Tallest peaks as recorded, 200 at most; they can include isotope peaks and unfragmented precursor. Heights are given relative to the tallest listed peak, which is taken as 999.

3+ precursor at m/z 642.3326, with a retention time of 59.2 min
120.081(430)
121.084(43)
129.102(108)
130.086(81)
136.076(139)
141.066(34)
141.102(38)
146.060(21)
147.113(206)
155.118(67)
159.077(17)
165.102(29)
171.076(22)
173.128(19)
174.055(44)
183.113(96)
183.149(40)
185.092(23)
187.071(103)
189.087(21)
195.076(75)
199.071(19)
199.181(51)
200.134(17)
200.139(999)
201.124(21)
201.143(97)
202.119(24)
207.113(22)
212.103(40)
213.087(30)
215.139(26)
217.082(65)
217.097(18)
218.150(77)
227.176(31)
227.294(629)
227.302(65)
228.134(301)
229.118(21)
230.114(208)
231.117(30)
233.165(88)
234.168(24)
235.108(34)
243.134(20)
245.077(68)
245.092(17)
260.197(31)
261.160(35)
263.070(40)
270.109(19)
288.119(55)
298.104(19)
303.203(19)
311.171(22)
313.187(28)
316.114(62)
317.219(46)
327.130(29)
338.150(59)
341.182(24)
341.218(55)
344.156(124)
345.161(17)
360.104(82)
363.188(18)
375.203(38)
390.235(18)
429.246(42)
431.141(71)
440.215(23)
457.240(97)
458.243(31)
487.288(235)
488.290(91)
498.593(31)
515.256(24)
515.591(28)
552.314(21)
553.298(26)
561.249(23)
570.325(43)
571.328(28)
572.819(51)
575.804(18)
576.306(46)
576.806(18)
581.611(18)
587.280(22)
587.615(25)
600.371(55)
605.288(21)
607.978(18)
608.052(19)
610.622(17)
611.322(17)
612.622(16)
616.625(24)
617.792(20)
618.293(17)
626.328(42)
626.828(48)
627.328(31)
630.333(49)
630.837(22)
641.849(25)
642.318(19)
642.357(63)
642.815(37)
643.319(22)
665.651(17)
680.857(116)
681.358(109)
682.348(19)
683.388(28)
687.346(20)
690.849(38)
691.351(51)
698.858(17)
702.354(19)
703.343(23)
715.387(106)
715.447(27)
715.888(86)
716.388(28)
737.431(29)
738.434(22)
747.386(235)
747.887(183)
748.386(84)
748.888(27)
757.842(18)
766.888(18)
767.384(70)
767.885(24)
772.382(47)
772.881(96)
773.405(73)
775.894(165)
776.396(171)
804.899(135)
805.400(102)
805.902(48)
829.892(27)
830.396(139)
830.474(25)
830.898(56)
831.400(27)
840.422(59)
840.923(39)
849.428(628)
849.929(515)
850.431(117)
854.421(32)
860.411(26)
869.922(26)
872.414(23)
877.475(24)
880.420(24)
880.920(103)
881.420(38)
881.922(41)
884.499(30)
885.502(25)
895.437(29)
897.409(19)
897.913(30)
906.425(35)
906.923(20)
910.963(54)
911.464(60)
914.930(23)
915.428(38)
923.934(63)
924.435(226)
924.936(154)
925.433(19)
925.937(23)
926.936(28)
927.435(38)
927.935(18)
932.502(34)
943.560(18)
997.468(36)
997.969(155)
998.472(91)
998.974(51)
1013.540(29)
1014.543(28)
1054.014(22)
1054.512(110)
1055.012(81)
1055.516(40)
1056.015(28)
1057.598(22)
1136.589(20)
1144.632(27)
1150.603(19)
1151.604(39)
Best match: NIFW[Trp->Kynurenin]TDSNLDRIEVAK (90%)
Modifications: oxidation to kynurenine on W4 | Formula: C85H133N23O28 | Calculated monoisotopic mass: 1923.9690 Da | Precursor mass error: +3.6 ppm | Intensity explained: 36% | Protein: Nidogen-1 (NID1, P14543) | Residues: 1034-1049 | Measured neutral mass: 1923.976 Da | Order not shown by the fragments: N1-I2, R11-E13
What each peak is:
a2 200.139
y14^2+ 849.428
y14^2+ isotope 849.929
imm. F 120.081
b2 228.134
y1 147.113
y13^2+ isotope 776.396
y13^2+ 775.894
y14^2+ 2nd isotope 850.431
y12^2+ 680.857
y12^2+ isotope 681.358
y1-H2O 129.102
a2 isotope 201.143
y1-NH3 130.086
y2 218.150
y13-NH3^2+ 767.384
y14-H2O^2+ 840.422
y10^2+ 572.819
y11^2+ 630.333
y3 317.219
imm. F isotope 121.084
y14-H2O^2+ isotope 840.923
b3 375.203
b14^2+ 854.421
y6 715.447
y10 1144.632
y7 830.474
y13-NH3^2+ isotope 767.885
y11^2+ isotope 630.837
y9 1057.598
y2-NH3 201.124
y8 943.560
y13-H2O^2+ 766.888

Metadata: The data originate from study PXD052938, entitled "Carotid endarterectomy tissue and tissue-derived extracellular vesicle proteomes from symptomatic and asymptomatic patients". This one is from Homo sapiens. The peptides come from proteins digested with trypsin. Recorded with HCD fragmentation (instrument: Orbitrap Exploris 480).